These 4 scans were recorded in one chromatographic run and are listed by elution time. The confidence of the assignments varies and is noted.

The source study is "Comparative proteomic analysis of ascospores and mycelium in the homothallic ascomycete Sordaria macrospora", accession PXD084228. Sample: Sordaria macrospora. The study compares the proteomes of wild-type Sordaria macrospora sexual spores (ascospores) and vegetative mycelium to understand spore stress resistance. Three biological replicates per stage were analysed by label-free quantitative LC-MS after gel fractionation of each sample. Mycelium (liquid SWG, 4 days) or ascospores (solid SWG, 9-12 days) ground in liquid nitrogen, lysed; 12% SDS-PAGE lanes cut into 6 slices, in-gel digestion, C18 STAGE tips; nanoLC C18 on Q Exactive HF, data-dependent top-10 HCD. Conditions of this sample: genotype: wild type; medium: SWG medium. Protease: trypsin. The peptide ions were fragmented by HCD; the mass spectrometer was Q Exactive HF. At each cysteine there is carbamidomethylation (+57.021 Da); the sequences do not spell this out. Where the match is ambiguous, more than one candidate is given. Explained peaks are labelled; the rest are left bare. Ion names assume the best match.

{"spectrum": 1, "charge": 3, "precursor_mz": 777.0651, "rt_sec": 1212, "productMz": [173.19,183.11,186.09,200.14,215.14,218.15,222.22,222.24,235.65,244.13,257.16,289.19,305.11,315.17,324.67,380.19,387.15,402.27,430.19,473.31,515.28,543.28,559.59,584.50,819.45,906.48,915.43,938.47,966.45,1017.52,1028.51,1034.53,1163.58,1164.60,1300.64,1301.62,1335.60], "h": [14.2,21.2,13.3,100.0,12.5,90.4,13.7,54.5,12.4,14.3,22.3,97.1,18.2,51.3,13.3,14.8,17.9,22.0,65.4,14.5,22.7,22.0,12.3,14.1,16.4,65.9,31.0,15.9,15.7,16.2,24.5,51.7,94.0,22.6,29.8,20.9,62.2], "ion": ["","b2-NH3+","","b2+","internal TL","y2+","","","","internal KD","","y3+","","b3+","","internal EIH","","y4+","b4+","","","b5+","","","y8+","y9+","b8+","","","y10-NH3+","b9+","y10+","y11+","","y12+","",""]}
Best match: AKDDIKDEIHEQSTTNTLAAK isolated at M+1, 0.99
Cleavages seen: 13 of 20
From protein: Uncharacterized protein (SMACR_06091, A0A8S8ZSS7)
Measured neutral mass: 2328.173 Da (M+1 peak)

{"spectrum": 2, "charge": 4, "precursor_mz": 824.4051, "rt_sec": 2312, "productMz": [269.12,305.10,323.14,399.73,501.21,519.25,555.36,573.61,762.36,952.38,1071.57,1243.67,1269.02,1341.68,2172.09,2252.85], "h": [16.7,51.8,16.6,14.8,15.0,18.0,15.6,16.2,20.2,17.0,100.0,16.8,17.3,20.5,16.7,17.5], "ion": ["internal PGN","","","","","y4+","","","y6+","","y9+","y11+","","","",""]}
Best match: TTSQPGNYNTLASGTPSGVDTTAPVIKDTENR isolated at M+2, 0.40 or TTSQPGNYN(+0.98)TLASGTPSGVDTTAPVIKDTENR isolated at M+1, 0.10 or TTSQPGN(+0.98)YNTLASGTPSGVDTTAPVIKDTENR isolated at M+1, 0.10
The 1 Da shift has two readings: isotope or deamidation.
Measured neutral mass: 3293.591 Da (M+2 peak)

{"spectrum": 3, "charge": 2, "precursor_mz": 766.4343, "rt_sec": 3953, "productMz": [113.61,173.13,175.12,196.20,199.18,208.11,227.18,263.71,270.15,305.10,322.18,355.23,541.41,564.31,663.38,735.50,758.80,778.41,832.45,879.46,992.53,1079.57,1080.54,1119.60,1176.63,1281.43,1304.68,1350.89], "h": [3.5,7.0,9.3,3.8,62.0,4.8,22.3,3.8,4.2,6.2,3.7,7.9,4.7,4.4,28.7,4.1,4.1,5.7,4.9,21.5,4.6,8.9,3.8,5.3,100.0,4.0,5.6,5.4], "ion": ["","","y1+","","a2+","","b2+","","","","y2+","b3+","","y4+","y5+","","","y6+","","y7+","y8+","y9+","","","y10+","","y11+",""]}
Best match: LIQPSITDVELFR isolated at M+1, 0.99
Cleavages seen: 10 of 12
From protein: RNA helicase (SMACR_04342, A0A8S9A3V3)
Measured neutral mass: 1530.854 Da (M+1 peak)

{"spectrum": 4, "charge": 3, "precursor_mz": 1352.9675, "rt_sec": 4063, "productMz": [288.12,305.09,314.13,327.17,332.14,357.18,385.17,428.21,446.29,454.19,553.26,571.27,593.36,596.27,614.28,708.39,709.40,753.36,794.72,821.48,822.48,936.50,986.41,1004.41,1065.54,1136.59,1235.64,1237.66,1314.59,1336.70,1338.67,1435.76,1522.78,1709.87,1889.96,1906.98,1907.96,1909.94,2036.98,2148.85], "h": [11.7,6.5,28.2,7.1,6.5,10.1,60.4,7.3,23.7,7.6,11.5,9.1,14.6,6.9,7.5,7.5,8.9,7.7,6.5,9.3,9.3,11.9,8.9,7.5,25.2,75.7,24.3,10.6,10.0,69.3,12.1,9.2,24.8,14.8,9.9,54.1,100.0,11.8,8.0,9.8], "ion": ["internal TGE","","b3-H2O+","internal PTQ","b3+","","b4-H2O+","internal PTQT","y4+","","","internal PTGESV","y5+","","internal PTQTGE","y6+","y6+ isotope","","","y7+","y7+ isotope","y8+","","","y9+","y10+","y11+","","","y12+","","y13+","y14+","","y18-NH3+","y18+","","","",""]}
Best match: TETAPTQTGETEQTEQTGEGAPTGESVTVAEDLDFSVLK isolated at M+3, 0.75 or TETAPTQ(+0.98)TGETEQTEQTGEGAPTGESVTVAEDLDFSVLK isolated at M+2, 0.05 or TETAPTQTGETEQ(+0.98)TEQTGEGAPTGESVTVAEDLDFSVLK isolated at M+2, 0.05 or TETAPTQTGETEQTEQ(+0.98)TGEGAPTGESVTVAEDLDFSVLK isolated at M+2, 0.05
The 1 Da shift has two readings: isotope or deamidation.
From protein: DUF6987 domain-containing protein (SMACR_01815, A0A8S9A5T4)
Measured neutral mass: 4055.881 Da (M+3 peak)